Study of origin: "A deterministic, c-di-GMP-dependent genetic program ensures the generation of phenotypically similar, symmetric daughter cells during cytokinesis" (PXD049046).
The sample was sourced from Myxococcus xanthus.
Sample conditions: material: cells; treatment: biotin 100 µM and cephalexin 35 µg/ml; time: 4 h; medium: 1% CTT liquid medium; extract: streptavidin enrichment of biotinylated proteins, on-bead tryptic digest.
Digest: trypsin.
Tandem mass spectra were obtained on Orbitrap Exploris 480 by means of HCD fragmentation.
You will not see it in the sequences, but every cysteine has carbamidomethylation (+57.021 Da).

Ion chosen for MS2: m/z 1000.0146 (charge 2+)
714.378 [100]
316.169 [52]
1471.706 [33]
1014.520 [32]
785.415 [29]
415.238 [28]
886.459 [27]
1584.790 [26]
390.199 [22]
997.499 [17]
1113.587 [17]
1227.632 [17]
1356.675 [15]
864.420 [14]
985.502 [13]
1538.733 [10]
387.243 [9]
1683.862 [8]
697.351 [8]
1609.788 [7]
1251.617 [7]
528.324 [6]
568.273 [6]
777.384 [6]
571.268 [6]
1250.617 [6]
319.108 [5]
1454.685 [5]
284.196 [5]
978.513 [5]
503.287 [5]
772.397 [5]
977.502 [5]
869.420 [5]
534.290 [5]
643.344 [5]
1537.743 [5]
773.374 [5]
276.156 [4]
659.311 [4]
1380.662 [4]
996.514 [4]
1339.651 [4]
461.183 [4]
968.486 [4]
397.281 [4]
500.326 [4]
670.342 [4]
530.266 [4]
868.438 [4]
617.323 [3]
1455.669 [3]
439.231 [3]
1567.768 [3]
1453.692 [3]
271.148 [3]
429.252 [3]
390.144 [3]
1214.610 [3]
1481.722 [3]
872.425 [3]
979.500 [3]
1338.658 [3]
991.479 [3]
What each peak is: y6 = 714.38; b3 = 316.17; y13 = 1471.71; y9 = 1014.52; y7 = 785.42; b4 = 415.24; y8 = 886.46; y14 = 1584.79; y3 = 390.20; y9-NH3 = 997.50; y10 = 1113.59; y11 = 1227.63; y12 = 1356.68; b9 = 985.50; a4 = 387.24; y15 = 1683.86; y6-NH3 = 697.35; b5 = 528.32; int. PNINE = 568.27; y13-NH3 = 1454.69; int. AIV = 284.20; y4 = 503.29; b7 = 772.40; b8-NH3 = 869.42; b6 = 643.34; y2 = 276.16; y9-H2O = 996.51; y12-NH3 = 1339.65; b9-NH3 = 968.49; int. AIVL = 397.28; a5 = 500.33; y5 = 617.32; int. PNIN = 439.23; y14-NH3 = 1567.77; y13-H2O = 1453.69; b11 = 1214.61; y12-H2O = 1338.66
Likeliest peptide: MAIVLDENVQTAPNINEK [almost certain]
Modified residues: none
Calculated monoisotopic mass: 1998.0092 Da
Precursor mass error: +2.7 ppm
From protein: Protein translocase subunit SecD (secD, A0AAE6KTT3)
Species: Myxococcus xanthus
Neutral mass: 1998.015 Da
Stretches of unproven order: M1-I3, E17-K18